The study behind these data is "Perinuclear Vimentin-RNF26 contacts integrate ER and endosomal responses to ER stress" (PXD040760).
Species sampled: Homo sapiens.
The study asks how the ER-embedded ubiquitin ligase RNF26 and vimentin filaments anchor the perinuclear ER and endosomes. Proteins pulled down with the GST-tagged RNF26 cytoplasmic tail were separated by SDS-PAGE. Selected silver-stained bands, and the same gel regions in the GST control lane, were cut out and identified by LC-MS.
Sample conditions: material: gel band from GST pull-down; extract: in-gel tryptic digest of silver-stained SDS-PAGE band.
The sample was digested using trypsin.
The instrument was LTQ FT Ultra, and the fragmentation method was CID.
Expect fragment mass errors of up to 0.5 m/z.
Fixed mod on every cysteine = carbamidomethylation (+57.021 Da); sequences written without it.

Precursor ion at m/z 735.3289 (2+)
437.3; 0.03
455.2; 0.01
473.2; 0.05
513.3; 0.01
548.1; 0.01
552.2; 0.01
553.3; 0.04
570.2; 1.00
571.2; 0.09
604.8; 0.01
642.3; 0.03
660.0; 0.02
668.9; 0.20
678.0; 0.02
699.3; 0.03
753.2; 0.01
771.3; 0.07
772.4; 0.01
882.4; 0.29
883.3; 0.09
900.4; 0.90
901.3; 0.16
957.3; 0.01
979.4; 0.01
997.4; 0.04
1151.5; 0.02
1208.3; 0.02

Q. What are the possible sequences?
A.
  ERLNEEEPPGGQD | 99%

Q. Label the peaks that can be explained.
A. y5+ = 473.2 | b4+ = 513.3 | y6-H2O+ = 552.2 | y6-NH3+ = 553.3 | y6+ = 570.2 | y6+ 13C = 571.2 | b5+ = 642.3 | b12++ = 668.9 | y7+ = 699.3 | b6+ = 771.3 | b6+ 13C = 772.4 | b7-H2O+ = 882.4 | b7+ = 900.4 | b7+ 13C = 901.3 | b8+ = 997.4 | b10+ = 1151.5

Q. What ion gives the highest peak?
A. At m/z 570.2 the ion is y6+, which denotes the last 6 residues (PPGGQD), charge 1+.

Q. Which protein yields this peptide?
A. E3 ubiquitin-protein ligase RNF26 (RNF26, Q9BY78), residues 354 to 366.

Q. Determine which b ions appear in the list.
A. b4, b5, b6, b7, b8, b10 and b12.